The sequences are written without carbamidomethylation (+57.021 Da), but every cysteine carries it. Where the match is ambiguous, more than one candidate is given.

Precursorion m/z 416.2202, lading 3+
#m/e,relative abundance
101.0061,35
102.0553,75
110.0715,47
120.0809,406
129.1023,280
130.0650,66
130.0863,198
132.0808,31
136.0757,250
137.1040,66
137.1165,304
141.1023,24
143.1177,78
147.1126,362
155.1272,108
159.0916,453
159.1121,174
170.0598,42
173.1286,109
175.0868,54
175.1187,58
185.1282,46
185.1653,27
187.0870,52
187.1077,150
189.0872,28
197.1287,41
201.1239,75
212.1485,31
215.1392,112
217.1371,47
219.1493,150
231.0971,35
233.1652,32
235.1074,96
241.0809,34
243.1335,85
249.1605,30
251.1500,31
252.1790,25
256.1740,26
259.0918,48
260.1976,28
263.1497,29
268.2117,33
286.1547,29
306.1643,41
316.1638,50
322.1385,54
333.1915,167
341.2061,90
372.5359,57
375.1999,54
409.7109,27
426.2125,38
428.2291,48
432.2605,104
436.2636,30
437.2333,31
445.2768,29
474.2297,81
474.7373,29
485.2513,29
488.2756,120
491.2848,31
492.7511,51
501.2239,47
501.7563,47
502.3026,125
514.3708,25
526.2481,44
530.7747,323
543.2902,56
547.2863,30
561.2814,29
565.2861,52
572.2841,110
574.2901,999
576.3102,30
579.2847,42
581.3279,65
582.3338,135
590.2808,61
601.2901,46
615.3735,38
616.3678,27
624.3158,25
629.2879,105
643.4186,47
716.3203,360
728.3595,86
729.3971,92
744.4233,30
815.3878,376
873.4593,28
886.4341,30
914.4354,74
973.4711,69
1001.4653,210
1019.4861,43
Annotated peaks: 147.1126 y1 +K; 333.1915 y2 +W; 432.2605 y3 +V; 547.2863 y4 +D; 409.7109 y6 2+ +RD; 474.2297 y7 2+ +E; 530.7747 y8 2+ +L; 574.2901 y9 2+ +S; 187.1077 b2 +VS; 815.3878 b7; 129.1023 y1-H2O; 130.0863 y1-NH3; 316.1638 y2-NH3; 565.2861 y9-H2O 2+; 159.1121 a2; 102.0553 E immonium; 159.0916 W immonium
Sequence: VSLERDDVWK, 99%
Modifications: none
Mass error: +2.7 ppm
Explained intensity: 41%
Species: Homo sapiens

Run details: Sample: Homo sapiens. The sample: material: prostate tissue, FFPE radical prostatectomy; extract: whole cell protein extract, FASP digest; method: super-SILAC spike-in, SAX fractionation, Q Exactive. The proteins had been digested by trypsin. MS2 fragmentation method: HCD.